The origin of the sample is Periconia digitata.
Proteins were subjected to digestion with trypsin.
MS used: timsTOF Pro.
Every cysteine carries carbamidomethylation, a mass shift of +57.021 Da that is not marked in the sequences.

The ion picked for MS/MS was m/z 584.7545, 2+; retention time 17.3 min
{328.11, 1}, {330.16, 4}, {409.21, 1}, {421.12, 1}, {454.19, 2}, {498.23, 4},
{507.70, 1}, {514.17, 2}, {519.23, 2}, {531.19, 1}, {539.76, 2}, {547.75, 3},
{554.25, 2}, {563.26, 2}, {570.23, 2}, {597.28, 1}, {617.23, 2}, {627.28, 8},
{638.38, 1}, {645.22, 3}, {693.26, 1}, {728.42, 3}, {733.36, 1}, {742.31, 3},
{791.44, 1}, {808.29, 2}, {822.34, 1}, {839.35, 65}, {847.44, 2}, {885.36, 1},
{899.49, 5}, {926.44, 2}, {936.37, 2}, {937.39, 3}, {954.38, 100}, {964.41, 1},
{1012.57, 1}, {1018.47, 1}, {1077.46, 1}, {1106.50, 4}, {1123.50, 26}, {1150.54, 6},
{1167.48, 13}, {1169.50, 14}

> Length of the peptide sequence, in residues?
Residues: 10.

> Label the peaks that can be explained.
498.23 = y4 | 627.28 = y5 | 742.31 = y6 | 839.35 = y7 | 954.38 = y8 | 330.16 = b3 | 936.37 = y8-H2O | 328.11 = internal-DPD

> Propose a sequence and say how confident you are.
TIDPDEGMYK (confidence 99%)